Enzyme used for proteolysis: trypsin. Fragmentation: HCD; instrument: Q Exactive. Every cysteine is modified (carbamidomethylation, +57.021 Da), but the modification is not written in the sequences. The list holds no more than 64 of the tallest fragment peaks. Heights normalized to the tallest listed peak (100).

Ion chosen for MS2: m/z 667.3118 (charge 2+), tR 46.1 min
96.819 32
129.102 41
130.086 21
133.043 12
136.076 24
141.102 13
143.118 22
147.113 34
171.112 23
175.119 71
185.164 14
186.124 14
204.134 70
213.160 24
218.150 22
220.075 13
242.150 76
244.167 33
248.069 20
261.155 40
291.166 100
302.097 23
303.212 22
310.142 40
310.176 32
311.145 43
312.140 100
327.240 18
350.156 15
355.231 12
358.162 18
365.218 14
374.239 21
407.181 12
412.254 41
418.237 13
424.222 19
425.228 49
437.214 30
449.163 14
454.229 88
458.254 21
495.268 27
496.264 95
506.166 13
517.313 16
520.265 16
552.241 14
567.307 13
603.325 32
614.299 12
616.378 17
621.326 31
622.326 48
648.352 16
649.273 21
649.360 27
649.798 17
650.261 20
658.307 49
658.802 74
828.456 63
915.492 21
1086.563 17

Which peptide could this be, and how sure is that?
CSGNSPDVVDRK
Certainty: firm

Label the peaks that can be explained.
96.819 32 ?
129.102 41 y1-H2O
130.086 21 y1-NH3
133.043 12 a1
136.076 24 ?
141.102 13 ?
143.118 22 ?
147.113 34 y1
171.112 23 ?
175.119 71 ?
185.164 14 ?
186.124 14 ?
204.134 70 ?
213.160 24 ?
218.150 22 ?
220.075 13 a2
242.150 76 ?
244.167 33 ?
248.069 20 b2
261.155 40 ?
291.166 100 ?
302.097 23 ?
303.212 22 y2
310.142 40 ?
310.176 32 ?
311.145 43 ?
312.140 100 ?
327.240 18 ?
350.156 15 ?
355.231 12 ?
358.162 18 ?
365.218 14 ?
374.239 21 ?
407.181 12 ?
412.254 41 ?
418.237 13 y3
424.222 19 ?
425.228 49 ?
437.214 30 ?
449.163 14 ?
454.229 88 ?
458.254 21 y8(2+)
495.268 27 ?
496.264 95 ?
506.166 13 b5
517.313 16 y4
520.265 16 ?
552.241 14 ?
567.307 13 ?
603.325 32 ?
614.299 12 ?
616.378 17 y5
621.326 31 ?
622.326 48 ?
648.352 16 ?
649.273 21 ?
649.360 27 ?
649.798 17 ?
650.261 20 ?
658.307 49 parent-H2O(2+)
658.802 74 parent-NH3(2+)
828.456 63 y7
915.492 21 y8
1086.563 17 y10

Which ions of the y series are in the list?
y1, y2, y3, y4, y5, y7, y8 and y10.

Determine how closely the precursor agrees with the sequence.
Using the theoretical m/z of 667.3119, one obtains an error of -0.1 ppm.

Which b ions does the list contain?
b2 and b5.